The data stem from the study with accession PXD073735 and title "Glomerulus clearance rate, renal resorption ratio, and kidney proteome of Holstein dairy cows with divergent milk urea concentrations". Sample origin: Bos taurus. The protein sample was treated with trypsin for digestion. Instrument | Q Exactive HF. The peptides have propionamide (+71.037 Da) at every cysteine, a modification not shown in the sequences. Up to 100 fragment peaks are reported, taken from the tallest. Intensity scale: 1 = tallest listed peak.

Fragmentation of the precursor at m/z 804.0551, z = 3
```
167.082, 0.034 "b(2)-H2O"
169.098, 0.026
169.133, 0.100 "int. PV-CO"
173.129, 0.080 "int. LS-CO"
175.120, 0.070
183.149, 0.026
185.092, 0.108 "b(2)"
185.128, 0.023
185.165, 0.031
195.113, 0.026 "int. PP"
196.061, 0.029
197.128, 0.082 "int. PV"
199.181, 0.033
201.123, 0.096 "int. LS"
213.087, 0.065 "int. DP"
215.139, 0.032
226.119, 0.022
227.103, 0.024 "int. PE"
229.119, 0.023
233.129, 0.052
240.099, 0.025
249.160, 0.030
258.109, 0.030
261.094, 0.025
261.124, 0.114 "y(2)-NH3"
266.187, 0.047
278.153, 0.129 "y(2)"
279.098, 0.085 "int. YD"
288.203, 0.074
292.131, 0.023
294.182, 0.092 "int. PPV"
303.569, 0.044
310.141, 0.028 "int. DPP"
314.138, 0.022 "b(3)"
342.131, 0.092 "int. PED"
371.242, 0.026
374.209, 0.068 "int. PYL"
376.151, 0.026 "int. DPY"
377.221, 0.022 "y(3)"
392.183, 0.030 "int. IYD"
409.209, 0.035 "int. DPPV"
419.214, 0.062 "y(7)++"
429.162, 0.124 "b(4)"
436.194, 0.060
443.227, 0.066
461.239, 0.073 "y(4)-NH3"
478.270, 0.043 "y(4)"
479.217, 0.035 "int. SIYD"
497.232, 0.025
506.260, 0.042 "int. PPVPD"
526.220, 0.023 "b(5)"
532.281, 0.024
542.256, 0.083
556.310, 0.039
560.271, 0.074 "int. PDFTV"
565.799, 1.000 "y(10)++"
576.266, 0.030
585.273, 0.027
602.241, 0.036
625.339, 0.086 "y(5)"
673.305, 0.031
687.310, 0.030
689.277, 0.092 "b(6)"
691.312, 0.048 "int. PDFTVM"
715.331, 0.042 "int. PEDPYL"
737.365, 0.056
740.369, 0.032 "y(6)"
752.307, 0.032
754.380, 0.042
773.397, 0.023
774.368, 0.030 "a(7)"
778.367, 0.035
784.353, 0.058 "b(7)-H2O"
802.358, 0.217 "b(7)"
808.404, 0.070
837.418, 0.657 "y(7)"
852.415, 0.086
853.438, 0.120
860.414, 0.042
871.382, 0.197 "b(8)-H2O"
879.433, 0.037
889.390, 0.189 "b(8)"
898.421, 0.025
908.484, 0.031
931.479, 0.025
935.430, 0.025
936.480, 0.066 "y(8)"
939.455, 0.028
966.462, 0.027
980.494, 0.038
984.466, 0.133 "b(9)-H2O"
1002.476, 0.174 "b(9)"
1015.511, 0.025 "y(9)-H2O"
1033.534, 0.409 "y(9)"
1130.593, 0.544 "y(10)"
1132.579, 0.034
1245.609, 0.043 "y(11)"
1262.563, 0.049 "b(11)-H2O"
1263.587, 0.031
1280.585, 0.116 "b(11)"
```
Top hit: SPEDPYLSIYDPPVPDFTVMK
Certainty: almost certain, 99%
Modifications: none
Theoretical neutral mass: 2409.1450 Da
Error: -0.6 ppm
Intensity explained: 76%
From protein: Mannose-6-phosphate isomerase (MPI, Q3SZI0)
Location: 329-349
Taxon: Bos taurus
Precursor neutral mass: 2409.143 Da
Residues the ladder does not order: S1-P2, M20-K21